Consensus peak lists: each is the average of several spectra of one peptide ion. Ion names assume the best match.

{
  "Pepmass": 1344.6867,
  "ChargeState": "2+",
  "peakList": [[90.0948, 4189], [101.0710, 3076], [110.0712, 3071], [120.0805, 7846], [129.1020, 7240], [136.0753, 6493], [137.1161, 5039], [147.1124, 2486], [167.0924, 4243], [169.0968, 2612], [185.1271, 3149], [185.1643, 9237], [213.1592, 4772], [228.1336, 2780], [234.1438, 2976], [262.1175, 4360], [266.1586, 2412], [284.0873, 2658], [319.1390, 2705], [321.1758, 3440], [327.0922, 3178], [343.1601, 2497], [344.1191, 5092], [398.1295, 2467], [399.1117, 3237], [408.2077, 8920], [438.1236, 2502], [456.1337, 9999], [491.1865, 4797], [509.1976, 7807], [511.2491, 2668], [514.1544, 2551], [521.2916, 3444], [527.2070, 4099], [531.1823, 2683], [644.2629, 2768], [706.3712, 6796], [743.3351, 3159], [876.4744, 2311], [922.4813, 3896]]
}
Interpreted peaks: y1 (147.1124) | y6 (706.3712) | b2 (213.1592) | y1-H2O (129.1020) | b7-NH3 (743.3351) | a2 (185.1643) | internal-NFG (319.1390) | internal-IND (343.1601) | internal-NDN (344.1191) | internal-NDNF (491.1865) | imm. Q (101.0710) | imm. H (110.0712) | imm. F (120.0805)
Ranking: {"VINDNFGIIEGLM(cam)TTVHATT(cam)ATQK": "40%", "VINDNFGIIEGLMTTVH(cam)ATT(cam)ATQK": "15%", "something else": "45%"}
Same sequence; the site is what is uncertain.

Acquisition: Organism(s): Escherichia coli. Fragmentation was done with HCD.